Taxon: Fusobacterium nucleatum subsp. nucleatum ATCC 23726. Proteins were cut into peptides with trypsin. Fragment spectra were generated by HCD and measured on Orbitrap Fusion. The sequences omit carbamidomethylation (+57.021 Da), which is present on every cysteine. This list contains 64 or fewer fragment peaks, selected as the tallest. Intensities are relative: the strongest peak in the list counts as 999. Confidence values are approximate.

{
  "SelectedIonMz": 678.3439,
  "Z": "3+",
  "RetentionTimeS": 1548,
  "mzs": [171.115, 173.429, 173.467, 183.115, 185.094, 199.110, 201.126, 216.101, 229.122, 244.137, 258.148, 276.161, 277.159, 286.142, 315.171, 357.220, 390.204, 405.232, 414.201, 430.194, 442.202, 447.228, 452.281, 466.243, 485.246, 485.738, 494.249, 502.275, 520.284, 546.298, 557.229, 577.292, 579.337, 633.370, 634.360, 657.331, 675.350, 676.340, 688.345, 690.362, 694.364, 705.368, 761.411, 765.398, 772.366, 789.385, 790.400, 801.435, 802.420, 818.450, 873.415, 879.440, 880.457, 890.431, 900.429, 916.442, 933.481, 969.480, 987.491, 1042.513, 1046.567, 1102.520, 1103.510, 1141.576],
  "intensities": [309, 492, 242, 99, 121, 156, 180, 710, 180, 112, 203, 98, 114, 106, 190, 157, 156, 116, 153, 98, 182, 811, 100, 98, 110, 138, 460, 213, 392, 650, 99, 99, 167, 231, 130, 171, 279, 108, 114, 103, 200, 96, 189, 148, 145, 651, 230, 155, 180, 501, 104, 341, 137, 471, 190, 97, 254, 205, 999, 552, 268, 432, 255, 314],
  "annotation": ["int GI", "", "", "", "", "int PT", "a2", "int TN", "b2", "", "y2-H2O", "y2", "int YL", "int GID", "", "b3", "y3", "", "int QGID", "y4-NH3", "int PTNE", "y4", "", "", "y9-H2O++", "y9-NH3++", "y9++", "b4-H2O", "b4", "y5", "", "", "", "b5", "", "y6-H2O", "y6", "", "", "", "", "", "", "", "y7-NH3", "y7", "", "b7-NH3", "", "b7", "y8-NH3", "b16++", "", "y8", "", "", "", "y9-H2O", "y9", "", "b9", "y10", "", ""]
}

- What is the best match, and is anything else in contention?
  1. IDKYLQGIDPTNEVGNEK - confident, 99%

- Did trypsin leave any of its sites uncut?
  1, located after K3.

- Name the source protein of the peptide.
  Nucleotide sugar dehydrogenase (wbtE, D5RFH2), residues 40 to 57.